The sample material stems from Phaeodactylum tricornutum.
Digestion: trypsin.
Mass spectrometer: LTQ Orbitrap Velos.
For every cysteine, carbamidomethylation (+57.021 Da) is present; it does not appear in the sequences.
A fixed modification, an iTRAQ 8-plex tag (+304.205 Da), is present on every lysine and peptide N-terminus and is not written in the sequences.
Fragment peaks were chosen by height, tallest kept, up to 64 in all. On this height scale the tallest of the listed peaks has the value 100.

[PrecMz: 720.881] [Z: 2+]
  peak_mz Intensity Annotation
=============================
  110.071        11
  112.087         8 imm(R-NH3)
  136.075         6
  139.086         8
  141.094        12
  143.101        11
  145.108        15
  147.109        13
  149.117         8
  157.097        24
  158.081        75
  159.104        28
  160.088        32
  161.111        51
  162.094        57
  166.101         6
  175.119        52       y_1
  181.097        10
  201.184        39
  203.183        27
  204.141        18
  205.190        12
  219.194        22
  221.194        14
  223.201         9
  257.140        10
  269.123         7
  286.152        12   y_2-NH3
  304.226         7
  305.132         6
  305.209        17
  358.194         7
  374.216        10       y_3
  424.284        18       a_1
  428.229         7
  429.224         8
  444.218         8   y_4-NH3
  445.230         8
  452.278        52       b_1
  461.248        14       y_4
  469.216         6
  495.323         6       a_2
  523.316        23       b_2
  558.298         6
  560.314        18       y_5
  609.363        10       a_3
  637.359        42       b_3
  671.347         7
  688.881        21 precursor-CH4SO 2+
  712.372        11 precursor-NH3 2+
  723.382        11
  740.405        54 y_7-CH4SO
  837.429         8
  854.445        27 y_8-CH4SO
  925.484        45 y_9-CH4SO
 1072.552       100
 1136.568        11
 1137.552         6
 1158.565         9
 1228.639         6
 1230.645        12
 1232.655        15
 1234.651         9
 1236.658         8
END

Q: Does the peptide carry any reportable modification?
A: Yes. Present: oxidation on M5.

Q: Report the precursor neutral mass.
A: 1439.747 Da, i.e. (m/z − 1.00728) × 2.

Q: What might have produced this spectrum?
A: FANPM(ox)VSAQR [0.99]

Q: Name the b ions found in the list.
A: b1, b2 and b3.

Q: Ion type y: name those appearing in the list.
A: y1, y3, y4 and y5.

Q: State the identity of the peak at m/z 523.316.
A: At m/z 523.316: b_2, corresponding to the first 2 residues (FA), charge 1+.